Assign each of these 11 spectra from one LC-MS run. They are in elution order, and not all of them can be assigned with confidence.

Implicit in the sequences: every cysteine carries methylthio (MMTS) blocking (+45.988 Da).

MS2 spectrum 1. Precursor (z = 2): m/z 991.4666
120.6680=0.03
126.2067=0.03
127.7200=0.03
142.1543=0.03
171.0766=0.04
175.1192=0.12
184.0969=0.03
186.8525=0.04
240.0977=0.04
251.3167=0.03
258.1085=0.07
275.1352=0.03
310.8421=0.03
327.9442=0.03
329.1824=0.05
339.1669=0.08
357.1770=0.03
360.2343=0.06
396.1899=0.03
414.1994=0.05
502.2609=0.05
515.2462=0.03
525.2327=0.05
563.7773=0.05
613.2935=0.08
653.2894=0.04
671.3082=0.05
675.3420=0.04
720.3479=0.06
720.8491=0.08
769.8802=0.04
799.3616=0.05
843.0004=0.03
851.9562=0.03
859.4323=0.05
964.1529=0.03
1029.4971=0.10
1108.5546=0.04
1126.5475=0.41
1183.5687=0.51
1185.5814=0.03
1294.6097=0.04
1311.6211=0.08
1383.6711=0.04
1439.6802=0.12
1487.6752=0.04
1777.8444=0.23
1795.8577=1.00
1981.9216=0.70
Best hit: GEP(ox)GSVGAQGPP(ox)GPSGEEGKR
Estimated probability: 70%
Also possible: something else, 30%
Ions assigned:
  171.0766 internal P(ox)G
  175.1192 y1
  240.0977 internal P(ox)GS-H2O
  258.1085 internal P(ox)GS
  357.1770 internal P(ox)GSV
  360.2343 y3
  396.1899 internal QGPP(ox)
  414.1994 internal P(ox)GSVG
  515.2462 y10++
  525.2327 b6-H2O
  563.7773 y11++
  653.2894 b8-H2O
  675.3420 y6
  720.3479 y15++
  720.8491 y15++ isotope
  769.8802 y16++
  799.3616 b9
  859.4323 y8
  1029.4971 y10
  1126.5475 y11
  1183.5687 y12
  1294.6097 y13-NH3
  1311.6211 y13
  1439.6802 y15
  1777.8444 y19-H2O
  1795.8577 y19
  1981.9216 precursor

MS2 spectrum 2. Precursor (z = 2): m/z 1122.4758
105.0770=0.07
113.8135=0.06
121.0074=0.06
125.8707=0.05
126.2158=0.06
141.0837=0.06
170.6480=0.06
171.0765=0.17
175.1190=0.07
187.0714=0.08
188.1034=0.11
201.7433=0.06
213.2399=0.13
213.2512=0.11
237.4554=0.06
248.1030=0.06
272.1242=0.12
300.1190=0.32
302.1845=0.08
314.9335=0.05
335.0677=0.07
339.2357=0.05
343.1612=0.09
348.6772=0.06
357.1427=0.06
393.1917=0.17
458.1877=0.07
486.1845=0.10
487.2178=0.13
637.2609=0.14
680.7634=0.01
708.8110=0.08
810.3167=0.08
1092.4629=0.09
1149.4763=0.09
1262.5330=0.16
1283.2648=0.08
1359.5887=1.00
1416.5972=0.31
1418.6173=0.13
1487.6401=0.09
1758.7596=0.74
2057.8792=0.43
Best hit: GEP(ox)GEP(ox)GTAGPP(ox)GPSVGDEDSMR
Estimated probability: 75%
Also possible: something else, 25%
Ions assigned:
  171.0765 internal P(ox)G
  175.1190 y1
  187.0714 b2
  272.1242 a3
  300.1190 b3
  343.1612 internal P(ox)GTA
  357.1427 b4
  393.1917 y3
  458.1877 a5
  486.1845 b5
  637.2609 y5
  708.8110 y14++
  1092.4629 y10
  1149.4763 y11
  1262.5330 y12
  1359.5887 y13
  1416.5972 y14
  1487.6401 y15
  1758.7596 y18
  2057.8792 y21

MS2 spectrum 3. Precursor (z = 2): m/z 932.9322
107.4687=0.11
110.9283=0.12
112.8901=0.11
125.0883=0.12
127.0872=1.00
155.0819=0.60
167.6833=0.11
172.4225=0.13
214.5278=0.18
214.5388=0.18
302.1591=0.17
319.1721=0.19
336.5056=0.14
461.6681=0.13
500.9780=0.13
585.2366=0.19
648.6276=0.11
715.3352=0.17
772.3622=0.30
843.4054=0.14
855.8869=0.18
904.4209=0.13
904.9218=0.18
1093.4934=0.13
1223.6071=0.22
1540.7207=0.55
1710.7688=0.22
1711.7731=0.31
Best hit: GPP(ox)GP(ox)M(ox)GPP(ox)GLAGPP(ox)GESGR
Estimated probability: 35%
Also possible: something else, 65%
Ions assigned:
  127.0872 a2
  155.0819 b2
  319.1721 y3
  585.2366 b6
  715.3352 y7
  772.3622 y8
  843.4054 y9
  855.8869 y18++
  904.4209 y19++
  904.9218 y19++ isotope
  1093.4934 b12
  1223.6071 y13
  1540.7207 y16
  1710.7688 y18
  1711.7731 y18 isotope

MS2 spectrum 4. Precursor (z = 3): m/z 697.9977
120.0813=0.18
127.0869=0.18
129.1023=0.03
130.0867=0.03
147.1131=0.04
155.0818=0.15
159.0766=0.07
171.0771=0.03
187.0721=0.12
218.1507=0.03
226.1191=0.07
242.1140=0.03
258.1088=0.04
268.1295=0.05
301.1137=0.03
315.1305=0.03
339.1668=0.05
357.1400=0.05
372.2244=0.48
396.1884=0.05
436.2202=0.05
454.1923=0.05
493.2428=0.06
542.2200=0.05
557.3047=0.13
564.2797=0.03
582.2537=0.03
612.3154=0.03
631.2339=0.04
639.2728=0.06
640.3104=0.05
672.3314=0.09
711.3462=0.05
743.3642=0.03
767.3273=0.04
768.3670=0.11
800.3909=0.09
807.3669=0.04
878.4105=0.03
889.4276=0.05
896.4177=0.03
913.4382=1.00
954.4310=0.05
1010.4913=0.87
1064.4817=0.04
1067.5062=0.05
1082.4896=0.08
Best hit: GEAGPP(ox)GPAGFAGPP(ox)GADGQPGAK
Estimated probability: 70%
Also possible: something else, 30%
Ions assigned:
  120.0813 imm(F)
  127.0869 internal GP-CO
  129.1023 y1-H2O
  130.0867 y1-NH3
  147.1131 y1
  155.0818 internal GP
  159.0766 a2
  171.0771 internal P(ox)G
  187.0721 b2
  218.1507 y2
  226.1191 internal QP
  242.1140 internal P(ox)GA
  258.1088 b3
  268.1295 internal GPP(ox)
  301.1137 internal DGQ
  315.1305 b4
  339.1668 internal AGPP(ox)
  357.1400 internal P(ox)GAD
  372.2244 y4
  396.1884 internal P(ox)GPAG
  436.2202 internal PP(ox)GPA
  454.1923 internal PP(ox)GAD
  493.2428 internal PP(ox)GPAG
  542.2200 internal P(ox)GADGQ
  557.3047 y6
  582.2537 b7
  672.3314 y7
  743.3642 y8
  800.3909 y9
  807.3669 b10
  889.4276 y20++
  896.4177 y10-NH3
  913.4382 y10
  954.4310 b11
  1010.4913 y11
  1064.4817 b13-H2O
  1067.5062 y12
  1082.4896 b13

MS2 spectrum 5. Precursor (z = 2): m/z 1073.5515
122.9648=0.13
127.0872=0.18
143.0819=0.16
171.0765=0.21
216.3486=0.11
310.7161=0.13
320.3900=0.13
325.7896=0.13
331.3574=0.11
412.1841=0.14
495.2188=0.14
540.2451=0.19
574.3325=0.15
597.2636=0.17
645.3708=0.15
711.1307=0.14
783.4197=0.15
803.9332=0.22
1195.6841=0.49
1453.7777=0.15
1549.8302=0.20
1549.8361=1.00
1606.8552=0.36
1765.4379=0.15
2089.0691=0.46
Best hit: GP(ox)P(ox)GAQGPP(ox)GSP(ox)GPLGIAGLTGAR
Estimated probability: 35%
Also possible: something else, 65%
Ions assigned:
  143.0819 a2
  171.0765 b2
  412.1841 b5
  540.2451 b6
  574.3325 y6
  597.2636 b7
  645.3708 y7
  803.9332 y18++
  1195.6841 y13
  1549.8361 y17
  1606.8552 y18
  2089.0691 y23

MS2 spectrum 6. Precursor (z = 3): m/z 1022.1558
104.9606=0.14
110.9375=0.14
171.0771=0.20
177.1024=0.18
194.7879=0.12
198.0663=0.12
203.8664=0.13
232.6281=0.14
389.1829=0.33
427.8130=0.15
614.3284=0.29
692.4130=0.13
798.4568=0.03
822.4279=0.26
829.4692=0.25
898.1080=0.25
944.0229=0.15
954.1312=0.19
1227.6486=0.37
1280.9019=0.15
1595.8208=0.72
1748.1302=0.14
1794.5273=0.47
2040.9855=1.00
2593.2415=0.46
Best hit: GFP(ox)GPP(ox)GPDGLP(ox)GSMGPP(ox)GTPSVDHGFLVTR
Estimated probability: 35%
Also possible: something else, 65%
Ions assigned:
  171.0771 internal P(ox)G
  177.1024 a2
  614.3284 y11++
  692.4130 y6
  829.4692 y7
  954.1312 y29+++
  1227.6486 y11
  1595.8208 y15
  2040.9855 y20
  2593.2415 y26

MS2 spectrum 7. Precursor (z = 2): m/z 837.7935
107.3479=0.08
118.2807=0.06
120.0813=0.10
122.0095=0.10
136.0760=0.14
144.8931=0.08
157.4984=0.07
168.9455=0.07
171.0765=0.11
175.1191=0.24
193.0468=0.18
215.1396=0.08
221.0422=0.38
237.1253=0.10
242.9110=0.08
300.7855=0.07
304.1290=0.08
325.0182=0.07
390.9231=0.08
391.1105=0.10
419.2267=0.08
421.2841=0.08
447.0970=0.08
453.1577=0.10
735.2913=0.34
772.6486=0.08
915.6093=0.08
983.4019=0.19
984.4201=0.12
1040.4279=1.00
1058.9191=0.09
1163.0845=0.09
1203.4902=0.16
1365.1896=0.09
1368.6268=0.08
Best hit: CACTYGFTGPQCER with an M+1 precursor
Estimated probability: 99%
Ions assigned:
  120.0813 imm(F)
  122.0095 a1
  136.0760 imm(Y)
  175.1191 y1
  193.0468 a2
  221.0422 b2
  453.1577 y3
  735.2913 y6
  983.4019 y8
  1040.4279 y9
  1203.4902 y10

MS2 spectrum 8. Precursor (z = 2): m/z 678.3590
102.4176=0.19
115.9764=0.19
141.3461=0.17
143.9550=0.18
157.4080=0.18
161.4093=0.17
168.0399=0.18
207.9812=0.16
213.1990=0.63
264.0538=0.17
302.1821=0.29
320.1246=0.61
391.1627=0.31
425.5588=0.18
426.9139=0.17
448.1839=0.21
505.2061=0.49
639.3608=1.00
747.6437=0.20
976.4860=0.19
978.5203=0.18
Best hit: (fo)-YGAAGGLVPGGPGVR
Estimated probability: 40%
Also possible: something else, 60%
Ions assigned:
  320.1246 b3
  391.1627 b4
  448.1839 b5
  505.2061 b6
  639.3608 y7

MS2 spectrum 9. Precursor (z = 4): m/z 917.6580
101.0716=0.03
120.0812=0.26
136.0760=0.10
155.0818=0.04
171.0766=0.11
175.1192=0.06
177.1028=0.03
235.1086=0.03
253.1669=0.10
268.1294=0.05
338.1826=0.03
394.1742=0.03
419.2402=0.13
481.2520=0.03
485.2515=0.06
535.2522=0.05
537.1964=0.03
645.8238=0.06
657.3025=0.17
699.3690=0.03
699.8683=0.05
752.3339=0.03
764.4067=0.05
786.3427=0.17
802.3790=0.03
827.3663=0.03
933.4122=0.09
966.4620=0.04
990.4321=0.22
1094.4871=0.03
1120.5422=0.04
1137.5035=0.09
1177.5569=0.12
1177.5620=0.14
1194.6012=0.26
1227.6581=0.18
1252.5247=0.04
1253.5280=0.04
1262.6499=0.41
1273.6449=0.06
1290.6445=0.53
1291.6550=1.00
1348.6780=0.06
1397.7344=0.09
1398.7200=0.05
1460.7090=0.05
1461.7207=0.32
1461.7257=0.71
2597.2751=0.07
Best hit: no reliable match

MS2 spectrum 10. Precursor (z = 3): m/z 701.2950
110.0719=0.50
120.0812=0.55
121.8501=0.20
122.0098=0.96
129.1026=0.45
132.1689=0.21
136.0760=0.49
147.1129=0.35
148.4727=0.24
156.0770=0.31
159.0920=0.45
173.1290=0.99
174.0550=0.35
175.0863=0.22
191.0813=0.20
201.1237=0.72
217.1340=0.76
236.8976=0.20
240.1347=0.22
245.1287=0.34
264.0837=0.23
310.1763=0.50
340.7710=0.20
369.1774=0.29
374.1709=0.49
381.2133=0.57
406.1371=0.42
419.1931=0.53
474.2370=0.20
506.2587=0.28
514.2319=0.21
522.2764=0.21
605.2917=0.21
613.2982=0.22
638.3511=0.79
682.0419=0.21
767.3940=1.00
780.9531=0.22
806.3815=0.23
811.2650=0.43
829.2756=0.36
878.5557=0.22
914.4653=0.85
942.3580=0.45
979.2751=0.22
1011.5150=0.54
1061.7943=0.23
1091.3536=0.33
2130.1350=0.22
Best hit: GWGP(ox)HCEICPFEGTVAYK
Estimated probability: 45%
Also possible: GW(ox)GPHCEICPFEGTVAYK, 25%; something else, 30%
Ions assigned for the first candidate:
  110.0719 imm(H)
  120.0812 imm(F)
  129.1026 y1-H2O
  136.0760 imm(Y)
  147.1129 y1
  159.0920 imm(W)
  173.1290 internal TV-CO
  201.1237 internal TV
  217.1340 internal PF-CO
  245.1287 internal PF
  310.1763 y2
  374.1709 internal PFE
  381.2133 y3
  406.1371 b7-H2O++
  506.2587 y9++
  638.3511 y6
  767.3940 y7
  811.2650 b7-H2O
  829.2756 b7
  914.4653 y8
  942.3580 b8
  1011.5150 y9
  1091.3536 b9

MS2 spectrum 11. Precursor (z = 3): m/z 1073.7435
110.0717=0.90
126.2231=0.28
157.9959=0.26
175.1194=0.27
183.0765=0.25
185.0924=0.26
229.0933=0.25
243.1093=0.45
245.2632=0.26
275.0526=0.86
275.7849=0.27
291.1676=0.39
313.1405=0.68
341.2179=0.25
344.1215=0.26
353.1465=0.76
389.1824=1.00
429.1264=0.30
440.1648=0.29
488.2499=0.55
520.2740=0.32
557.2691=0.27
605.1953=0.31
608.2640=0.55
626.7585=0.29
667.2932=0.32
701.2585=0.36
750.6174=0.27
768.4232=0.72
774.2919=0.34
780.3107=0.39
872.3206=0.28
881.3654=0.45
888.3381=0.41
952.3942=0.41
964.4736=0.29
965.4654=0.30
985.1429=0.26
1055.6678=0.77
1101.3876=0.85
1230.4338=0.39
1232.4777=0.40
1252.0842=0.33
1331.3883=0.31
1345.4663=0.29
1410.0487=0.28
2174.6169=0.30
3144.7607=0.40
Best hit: CNHGFILSHNNDCIDVDECATGN(deam)GNLCR
Estimated probability: 90%
Ions assigned:
  110.0717 imm(H)
  175.1194 y1
  344.1215 internal NND
  605.1953 b5
  608.2640 y5
  701.2585 b6-NH3
  774.2919 b13++
  780.3107 y7
  881.3654 y8
  888.3381 b15++
  952.3942 y9
  1101.3876 y10
  1230.4338 y11
  1345.4663 y12
  1410.0487 y25++

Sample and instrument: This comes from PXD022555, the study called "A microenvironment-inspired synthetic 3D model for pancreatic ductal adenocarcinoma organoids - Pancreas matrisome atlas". The analysed material came from Mus musculus. Experimental condition: strain: C57BL/6; material: pancreas; health: normal; extract: extracellular matrix proteins. Proteins were subjected to digestion with trypsin. For these measurements the instrument was Q Exactive HF-X.